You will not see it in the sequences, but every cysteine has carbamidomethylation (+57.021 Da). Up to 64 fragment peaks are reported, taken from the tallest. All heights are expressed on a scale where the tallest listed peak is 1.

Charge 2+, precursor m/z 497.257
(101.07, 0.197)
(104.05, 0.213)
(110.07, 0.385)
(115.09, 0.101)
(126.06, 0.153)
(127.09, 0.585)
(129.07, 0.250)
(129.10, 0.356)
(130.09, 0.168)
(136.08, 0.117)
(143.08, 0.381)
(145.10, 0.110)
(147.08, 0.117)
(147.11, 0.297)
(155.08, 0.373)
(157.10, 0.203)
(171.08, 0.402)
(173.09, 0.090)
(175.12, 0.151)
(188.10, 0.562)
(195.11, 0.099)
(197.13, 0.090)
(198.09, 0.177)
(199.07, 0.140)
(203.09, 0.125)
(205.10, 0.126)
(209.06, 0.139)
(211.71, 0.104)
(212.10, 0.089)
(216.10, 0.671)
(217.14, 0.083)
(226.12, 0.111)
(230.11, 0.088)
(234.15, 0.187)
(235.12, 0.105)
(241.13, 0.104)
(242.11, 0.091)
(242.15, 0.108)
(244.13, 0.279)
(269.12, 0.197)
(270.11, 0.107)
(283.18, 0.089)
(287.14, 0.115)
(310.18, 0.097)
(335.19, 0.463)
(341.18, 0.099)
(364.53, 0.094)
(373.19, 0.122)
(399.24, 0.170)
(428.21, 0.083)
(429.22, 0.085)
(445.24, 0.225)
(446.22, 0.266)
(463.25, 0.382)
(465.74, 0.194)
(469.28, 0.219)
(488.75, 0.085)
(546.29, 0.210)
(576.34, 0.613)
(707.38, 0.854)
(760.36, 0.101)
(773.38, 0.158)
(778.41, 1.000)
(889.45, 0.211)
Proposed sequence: NTAMIQTSK [high]
Chemical formula: C40H72N12O15S
Theoretical neutral mass: 992.4961 Da
Backbone bonds with an ion: 7 of 8
From protein: Keratin, type I cytoskeletal 13 (KRT13, P13646)
Protein positions: 310-318
Annotated peaks:
(101.07, 0.197) = imm. Q
(104.05, 0.213) = imm. M
(110.07, 0.385) = unassigned
(115.09, 0.101) = unassigned
(126.06, 0.153) = unassigned
(127.09, 0.585) = unassigned
(129.07, 0.250) = unassigned
(129.10, 0.356) = y1-18
(130.09, 0.168) = y1-17
(136.08, 0.117) = unassigned
(143.08, 0.381) = unassigned
(145.10, 0.110) = internal TA-28
(147.08, 0.117) = unassigned
(147.11, 0.297) = y1
(155.08, 0.373) = internal TA-18
(157.10, 0.203) = unassigned
(171.08, 0.402) = unassigned
(173.09, 0.090) = internal TA
(175.12, 0.151) = unassigned
(188.10, 0.562) = a2
(195.11, 0.099) = unassigned
(197.13, 0.090) = unassigned
(198.09, 0.177) = b2-18
(199.07, 0.140) = b2-17
(203.09, 0.125) = internal AM
(205.10, 0.126) = unassigned
(209.06, 0.139) = unassigned
(211.71, 0.104) = unassigned
(212.10, 0.089) = internal QT-18
(216.10, 0.671) = b2
(217.14, 0.083) = unassigned
(226.12, 0.111) = unassigned
(230.11, 0.088) = internal QT
(234.15, 0.187) = y2
(235.12, 0.105) = unassigned
(241.13, 0.104) = unassigned
(242.11, 0.091) = unassigned
(242.15, 0.108) = internal IQ
(244.13, 0.279) = unassigned
(269.12, 0.197) = b3-18
(270.11, 0.107) = b3-17
(283.18, 0.089) = unassigned
(287.14, 0.115) = b3
(310.18, 0.097) = unassigned
(335.19, 0.463) = y3
(341.18, 0.099) = unassigned
(364.53, 0.094) = unassigned
(373.19, 0.122) = internal MIQ
(399.24, 0.170) = unassigned
(428.21, 0.083) = unassigned
(429.22, 0.085) = unassigned
(445.24, 0.225) = y4-18
(446.22, 0.266) = y4-17
(463.25, 0.382) = y4
(465.74, 0.194) = unassigned
(469.28, 0.219) = unassigned
(488.75, 0.085) = unassigned
(546.29, 0.210) = unassigned
(576.34, 0.613) = y5
(707.38, 0.854) = y6
(760.36, 0.101) = unassigned
(773.38, 0.158) = unassigned
(778.41, 1.000) = y7
(889.45, 0.211) = unassigned

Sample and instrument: The specimen is from Homo sapiens. The sample: material: stimulated saliva; extract: LysC and trypsin digest; method: nano-LC C18 reversed phase, Q Exactive HF, top12 DDA HCD. Fragmentation was done with HCD.